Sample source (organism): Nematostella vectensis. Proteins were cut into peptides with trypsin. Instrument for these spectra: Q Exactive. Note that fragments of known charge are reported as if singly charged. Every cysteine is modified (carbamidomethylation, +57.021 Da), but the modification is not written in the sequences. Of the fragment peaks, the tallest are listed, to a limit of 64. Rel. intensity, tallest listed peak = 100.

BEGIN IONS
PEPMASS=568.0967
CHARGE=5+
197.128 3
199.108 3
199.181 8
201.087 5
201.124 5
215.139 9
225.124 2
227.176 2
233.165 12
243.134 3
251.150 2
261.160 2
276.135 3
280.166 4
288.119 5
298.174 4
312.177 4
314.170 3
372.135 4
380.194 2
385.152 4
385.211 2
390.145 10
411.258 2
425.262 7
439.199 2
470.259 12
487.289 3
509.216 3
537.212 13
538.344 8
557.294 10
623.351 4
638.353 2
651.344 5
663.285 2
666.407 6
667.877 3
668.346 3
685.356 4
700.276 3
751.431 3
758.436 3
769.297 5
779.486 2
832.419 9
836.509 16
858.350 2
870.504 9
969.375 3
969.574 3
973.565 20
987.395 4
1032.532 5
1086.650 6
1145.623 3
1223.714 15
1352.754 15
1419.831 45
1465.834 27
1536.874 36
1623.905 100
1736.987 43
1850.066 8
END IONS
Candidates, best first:
1. CTQFYSAEIISALEHLHGLQIIHR	0.99
Modified residues: only the fixed ones; Calculated mass: 2835.4490 Da; Error: -0.7 ppm; Backbone bonds with an ion: 19 of 23; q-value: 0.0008; Protein's organism: Nematostella vectensis; Observed mass: 2835.447 Da
Labelled peaks: 199.18 (int(II-CO)); 201.09 (int(AE)); 201.12 (int(IS)); 215.14 (int(EI-CO)); 225.12 (int(EI-H2O)); 227.18 (int(II)); 243.13 (int(EI)); 251.15 (int(HL)); 261.16 (y4-NH3++); 276.14 (int(QF)); 288.12 (int(SAE)); 312.18 (y2); 314.17 (int(AEI)); 372.14 (b3-H2O); 380.19 (int(LEH)); 390.15 (b3); 425.26 (y3); 439.20 (int(QFY)); 487.29 (y8++); 509.22 (a4); 537.21 (b4); 538.34 (y4); 666.41 (y5); 667.88 (y11-H2O++); 700.28 (b5); 769.30 (b6-H2O); 779.49 (y6); 836.51 (y7); 858.35 (b7); 969.38 (b8-H2O); 973.57 (y8); 987.40 (b8); 1086.65 (y9); 1223.71 (y10); 1352.75 (y11); 1465.83 (y12); 1536.87 (y13); 1623.91 (y14); 1736.99 (y15); 1850.07 (y16)